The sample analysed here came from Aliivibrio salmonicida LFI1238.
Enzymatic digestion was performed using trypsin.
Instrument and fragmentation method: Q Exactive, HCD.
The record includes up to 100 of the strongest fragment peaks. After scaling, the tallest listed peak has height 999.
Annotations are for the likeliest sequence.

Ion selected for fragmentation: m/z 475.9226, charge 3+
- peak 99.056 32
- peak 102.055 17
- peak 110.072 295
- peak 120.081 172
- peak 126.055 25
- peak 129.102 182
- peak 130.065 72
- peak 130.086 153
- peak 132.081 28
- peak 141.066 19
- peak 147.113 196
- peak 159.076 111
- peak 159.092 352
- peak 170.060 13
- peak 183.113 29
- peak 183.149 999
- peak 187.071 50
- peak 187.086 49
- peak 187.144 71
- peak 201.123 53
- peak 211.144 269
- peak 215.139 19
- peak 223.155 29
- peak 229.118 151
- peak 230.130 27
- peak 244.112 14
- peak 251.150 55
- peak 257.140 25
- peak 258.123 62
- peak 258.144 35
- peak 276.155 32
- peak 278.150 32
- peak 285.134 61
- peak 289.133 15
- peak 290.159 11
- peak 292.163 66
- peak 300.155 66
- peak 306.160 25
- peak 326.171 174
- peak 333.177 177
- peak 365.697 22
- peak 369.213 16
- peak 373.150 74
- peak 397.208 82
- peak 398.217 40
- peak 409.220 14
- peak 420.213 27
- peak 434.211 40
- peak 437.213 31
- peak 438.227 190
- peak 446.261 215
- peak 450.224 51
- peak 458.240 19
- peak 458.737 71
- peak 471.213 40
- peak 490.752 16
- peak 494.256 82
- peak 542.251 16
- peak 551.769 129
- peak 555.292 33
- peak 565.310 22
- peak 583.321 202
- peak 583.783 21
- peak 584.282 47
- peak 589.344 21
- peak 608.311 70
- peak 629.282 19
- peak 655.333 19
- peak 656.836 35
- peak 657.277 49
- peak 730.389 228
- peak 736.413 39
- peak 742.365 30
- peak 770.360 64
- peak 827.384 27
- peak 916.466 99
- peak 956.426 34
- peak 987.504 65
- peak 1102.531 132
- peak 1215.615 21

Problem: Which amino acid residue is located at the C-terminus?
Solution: K (lysine).

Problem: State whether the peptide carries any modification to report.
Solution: No reportable modification.

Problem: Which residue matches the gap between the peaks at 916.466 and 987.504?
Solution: The interval measures 71.038 and matches alanine (A), residue mass 71.037.

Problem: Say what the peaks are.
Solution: y1 +K (147.113); y2 +E (276.155); y3 +G (333.177); y4 +L (446.261); y5 +H (583.321); y5++ (292.163); y6 +F (730.389); y6++ (365.697); y7 +W (916.466); y7++ (458.737); y8 +A (987.504); y8++ (494.256); y9 +D (1102.531); y9++ (551.769); y10 +I (1215.615); y10++ (608.311); y11++ +P (656.836); y11+++ (438.227); b2 +LP (211.144); b8++ (490.752); y1-H2O (129.102); y1-NH3 (130.086); y2-H2O (258.144); y5-H2O (565.310); y7-NH3++ (450.224); a2 (183.149); int DA-CO (159.076); int DA (187.071); int ID-CO (201.123); int HL-CO (223.155); int ID (229.118); int AW-CO (230.130); int HL (251.150); int FH-CO (257.140); int AW (258.123); int FH (285.134); int IDA (300.155); int PID (326.171); int DAW (373.150); int PIDA (397.208); int FHL (398.217); int HLGE (437.213); int WFH (471.213); int AWFH (542.251); imm E (102.055); imm H (110.072); imm F (120.081); imm W (159.092)

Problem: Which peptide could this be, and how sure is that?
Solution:
* LPIDAWFHLGEK - almost certain, 99%